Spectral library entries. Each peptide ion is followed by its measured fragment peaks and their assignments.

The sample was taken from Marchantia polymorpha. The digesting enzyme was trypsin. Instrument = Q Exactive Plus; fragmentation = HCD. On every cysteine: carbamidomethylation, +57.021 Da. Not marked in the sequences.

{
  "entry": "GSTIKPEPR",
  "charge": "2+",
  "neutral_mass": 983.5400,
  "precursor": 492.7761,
  "peaks": [[272.172, 100, "y(2)"], [498.267, 99, "y(4)"], [129.102, 80], [626.361, 50, "y(5)"], [228.098, 40, "b(3)-H2O"], [713.384, 22, "b(7)"], [175.119, 22, "y(1)"], [132.077, 19], [246.108, 19, "b(3)"], [739.451, 15, "y(6)"], [147.113, 15], [483.779, 12], [122.081, 12], [313.187, 11], [313.684, 11, "y(5)^2"], [341.183, 11, "b(4)-H2O"], [331.196, 11, "a(4)"], [716.324, 10], [210.088, 9], [255.145, 9, "y(2)-NH3"], [200.103, 9], [242.187, 9, "int(IK)"], [226.082, 8], [120.081, 8], [130.086, 8], [359.193, 8, "b(4)"], [244.166, 7], [101.072, 7], [420.751, 7, "y(7)^2"], [187.144, 7, "int(TI-CO)"], [104.071, 7], [243.109, 6], [143.118, 6], [290.159, 6], [102.055, 6, "imm. E"], [155.082, 6], [295.176, 5], [171.113, 5], [260.196, 5], [600.289, 5], [840.491, 5, "y(7)"], [115.050, 5], [145.060, 4, "b(2)"], [474.768, 4], [209.056, 4], [127.050, 4, "b(2)-H2O"], [110.071, 4], [139.073, 4], [370.226, 4, "y(6)^2"], [230.149, 4], [201.123, 4], [599.786, 3], [114.055, 3], [215.138, 3, "int(TI)"], [189.087, 3, "int(ST)"], [323.172, 3], [186.123, 3], [490.225, 3], [411.742, 3, "y(7)-H2O^2"], [116.071, 3], [112.087, 3, "imm. R-NH3"], [116.082, 3], [339.168, 3], [136.075, 3]]
}
Estimated probability: 99%